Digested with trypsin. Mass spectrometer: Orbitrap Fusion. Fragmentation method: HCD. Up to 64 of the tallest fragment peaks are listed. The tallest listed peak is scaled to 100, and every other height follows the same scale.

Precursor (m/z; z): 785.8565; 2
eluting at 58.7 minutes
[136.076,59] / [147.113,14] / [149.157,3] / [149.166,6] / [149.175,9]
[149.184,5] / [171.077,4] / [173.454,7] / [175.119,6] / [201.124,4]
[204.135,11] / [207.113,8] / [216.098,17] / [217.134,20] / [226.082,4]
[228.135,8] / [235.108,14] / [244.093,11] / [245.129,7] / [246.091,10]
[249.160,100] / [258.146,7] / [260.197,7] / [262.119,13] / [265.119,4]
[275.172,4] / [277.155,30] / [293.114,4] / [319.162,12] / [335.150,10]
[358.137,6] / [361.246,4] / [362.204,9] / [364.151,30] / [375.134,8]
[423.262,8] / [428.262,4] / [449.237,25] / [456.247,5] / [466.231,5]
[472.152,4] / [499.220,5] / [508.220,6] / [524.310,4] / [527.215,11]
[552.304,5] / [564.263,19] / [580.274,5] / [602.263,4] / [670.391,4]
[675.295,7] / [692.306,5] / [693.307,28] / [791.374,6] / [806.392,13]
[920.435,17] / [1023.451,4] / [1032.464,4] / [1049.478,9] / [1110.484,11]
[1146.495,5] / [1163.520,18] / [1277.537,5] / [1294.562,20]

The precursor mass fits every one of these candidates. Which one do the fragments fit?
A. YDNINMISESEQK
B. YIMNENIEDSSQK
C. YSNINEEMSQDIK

Result: B, YIMNENIEDSSQK. The b and y ions that match come to 2 for A, 12 for B and 2 for C.

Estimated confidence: 99%
Peak annotations: 147.11 is y1 +K; 275.17 is y2 +Q; 362.20 is y3 +S; 449.24 is y4 +S; 564.26 is y5 +D; 693.31 is y6 +E; 806.39 is y7 +I; 920.44 is y8 +N; 1049.48 is y9 +E; 1163.52 is y10 +N; 1294.56 is y11 +M; 277.16 is b2 +YI; 258.15 is y2-NH3; 675.30 is y6-H2O; 1146.50 is y10-NH3; 1277.54 is y11-NH3; 249.16 is a2; 226.08 is int NE-H2O; 228.14 is int NI; 244.09 is int NE; 246.09 is int MN; 358.14 is int NEN; 375.13 is int MNE; 136.08 is imm. Y
Likely co-fragmented peptide: TNPFSSNNQNFDGK, charge 2, m/z 785.35; its peaks: 204.14 is y2; 216.10 is b2; 319.16 is y3; 466.23 is y4; 580.27 is y5; 1023.45 is y9; 1110.48 is y10